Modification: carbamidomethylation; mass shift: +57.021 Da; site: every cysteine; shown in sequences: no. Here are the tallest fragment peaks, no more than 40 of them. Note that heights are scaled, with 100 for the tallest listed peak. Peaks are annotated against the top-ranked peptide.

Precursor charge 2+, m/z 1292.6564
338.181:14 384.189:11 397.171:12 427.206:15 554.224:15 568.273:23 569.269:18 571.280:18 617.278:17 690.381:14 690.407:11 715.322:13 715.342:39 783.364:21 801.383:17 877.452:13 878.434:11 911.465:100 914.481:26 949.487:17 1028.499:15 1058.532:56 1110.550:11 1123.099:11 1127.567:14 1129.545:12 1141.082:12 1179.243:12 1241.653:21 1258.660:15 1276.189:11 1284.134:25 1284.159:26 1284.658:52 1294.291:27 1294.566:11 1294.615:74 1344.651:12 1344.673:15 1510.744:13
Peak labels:
ion	m/z
y7	911.465
y8	1058.532
y5	715.342
p-NH3^2	1284.134
y4	568.273
b7-NH3	783.364
b5	571.280
b9	1028.499
b10	1127.567
y2	338.181
y9	1129.545
y11	1344.651
b10-NH3	1110.550
Top hit: QSNIQQTIDVLSQAFPVFETYR [0.90]
Molecular formula: C116H178N30O37 | Calculated monoisotopic mass: 2583.2969 Da | Residues whose order the peaks leave open: Q1-Q5, Q6-D9, S12-Q13, P16-V17, E19-T20, Y21-R22

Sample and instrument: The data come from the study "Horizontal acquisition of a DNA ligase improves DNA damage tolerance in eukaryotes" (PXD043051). In terms of species, the sample is from Adineta vaga. Recorded for this sample: material: whole animal soluble protein extract. The proteins were cleaved with trypsin. MS/MS acquired on timsTOF Pro.